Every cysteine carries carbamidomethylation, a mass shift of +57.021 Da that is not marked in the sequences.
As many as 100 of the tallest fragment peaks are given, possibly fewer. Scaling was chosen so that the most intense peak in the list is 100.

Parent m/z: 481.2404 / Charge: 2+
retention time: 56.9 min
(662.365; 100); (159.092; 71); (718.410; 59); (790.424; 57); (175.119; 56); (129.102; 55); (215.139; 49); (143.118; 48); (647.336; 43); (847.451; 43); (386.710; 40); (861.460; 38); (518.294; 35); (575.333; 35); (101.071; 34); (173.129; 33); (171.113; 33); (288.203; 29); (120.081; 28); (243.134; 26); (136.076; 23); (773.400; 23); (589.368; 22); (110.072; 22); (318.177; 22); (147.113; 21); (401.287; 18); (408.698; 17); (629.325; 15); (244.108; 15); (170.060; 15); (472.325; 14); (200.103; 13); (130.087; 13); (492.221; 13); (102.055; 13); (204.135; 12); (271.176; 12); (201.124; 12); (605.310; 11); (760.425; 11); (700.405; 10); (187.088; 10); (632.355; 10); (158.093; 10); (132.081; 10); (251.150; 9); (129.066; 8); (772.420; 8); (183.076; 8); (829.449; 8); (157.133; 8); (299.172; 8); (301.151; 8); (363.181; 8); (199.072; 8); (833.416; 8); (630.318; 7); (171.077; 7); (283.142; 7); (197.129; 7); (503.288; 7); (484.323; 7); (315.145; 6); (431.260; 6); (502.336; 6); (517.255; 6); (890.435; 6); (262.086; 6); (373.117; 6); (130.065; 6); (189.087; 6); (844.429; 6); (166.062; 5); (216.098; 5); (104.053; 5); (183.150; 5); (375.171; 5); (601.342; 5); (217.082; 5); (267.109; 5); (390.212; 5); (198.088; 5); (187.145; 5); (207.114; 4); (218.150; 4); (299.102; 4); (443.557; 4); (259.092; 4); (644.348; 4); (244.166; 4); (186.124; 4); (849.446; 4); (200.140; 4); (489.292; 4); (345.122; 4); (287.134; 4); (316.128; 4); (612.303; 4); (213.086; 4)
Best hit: AGWESINGK (99%)
Molecular formula: C42H64N12O14
Theoretical neutral mass: 960.4665 Da
Bonds covered: 8 of 8
Source protein: C-type lectin domain-containing protein (DPMN_194835, A0A9D4B7R8)
Position in protein: 336-344
Fragment matches: 101.071 [a2]; 102.055 [imm. E]; 129.066 [b2]; 129.102 [y1-H2O]; 130.087 [y1-NH3]; 147.113 [y1]; 159.092 [imm. W]; 186.124 [y2-H2O]; 204.135 [y2]; 301.151 [y3-NH3]; 315.145 [b3]; 318.177 [y3]; 408.698 [y7-NH3^2]; 431.260 [y4]; 518.294 [y5]; 629.325 [y6-H2O]; 647.336 [y6]; 833.416 [y7]; 890.435 [y8]

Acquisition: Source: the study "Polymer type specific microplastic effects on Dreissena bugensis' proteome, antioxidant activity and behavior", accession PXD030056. Organism(s): Dreissena rostriformis bugensis. Sample conditions: material: digestive gland. The protein sample was treated with trypsin for digestion. The peptides were measured on Q Exactive HF-X.